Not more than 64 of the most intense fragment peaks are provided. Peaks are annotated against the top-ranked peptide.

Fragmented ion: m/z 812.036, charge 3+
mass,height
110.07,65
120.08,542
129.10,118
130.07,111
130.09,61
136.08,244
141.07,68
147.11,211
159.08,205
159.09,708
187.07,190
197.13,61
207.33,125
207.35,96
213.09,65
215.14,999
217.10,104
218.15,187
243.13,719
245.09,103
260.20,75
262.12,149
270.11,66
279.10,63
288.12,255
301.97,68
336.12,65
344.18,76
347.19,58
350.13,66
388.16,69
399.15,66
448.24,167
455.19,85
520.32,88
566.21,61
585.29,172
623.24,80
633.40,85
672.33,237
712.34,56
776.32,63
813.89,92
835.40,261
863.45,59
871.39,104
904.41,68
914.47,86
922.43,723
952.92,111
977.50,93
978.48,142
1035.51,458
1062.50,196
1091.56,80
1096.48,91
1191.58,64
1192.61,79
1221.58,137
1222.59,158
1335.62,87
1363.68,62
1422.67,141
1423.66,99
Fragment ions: y1 at 147.11, y2 at 218.15, y3 at 347.19, y4 at 448.24, y5 at 585.29, y6 at 672.33, y7 at 835.40, y8 at 922.43, y9 at 1035.51, y10 at 1221.58, y11 at 1335.62, y12 at 1422.67, y14++ at 813.89, y15++ at 871.39, y16++ at 952.92, y19++ at 1096.48, b2 at 243.13, b3 at 344.18, y1-H2O at 129.10, y1-NH3 at 130.09, y8-H2O at 904.41, a2 at 215.14, TG-H2O internal at 141.07, TG internal at 159.08, GE internal at 187.07, ETG-H2O internal at 270.11, YN(deam) internal at 279.10, ETG internal at 288.12, YN(deam)G internal at 336.12, GEY internal at 350.13, SNW internal at 388.16, SHTE internal at 455.19, imm H at 110.07, imm F at 120.08, imm Y at 136.08, imm W at 159.09, y10 M+1 at 1222.59
Hits:
#1 LETGEYN(deam)GFSNWISYSHTEAK, 0.50
#2 LETGEYN(deam)GFSNWLSYSHTEAK, 0.50
Precursor neutral mass: 2433.086 Da

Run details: Proteins were subjected to digestion with trypsin. Acquired on Q Exactive with HCD.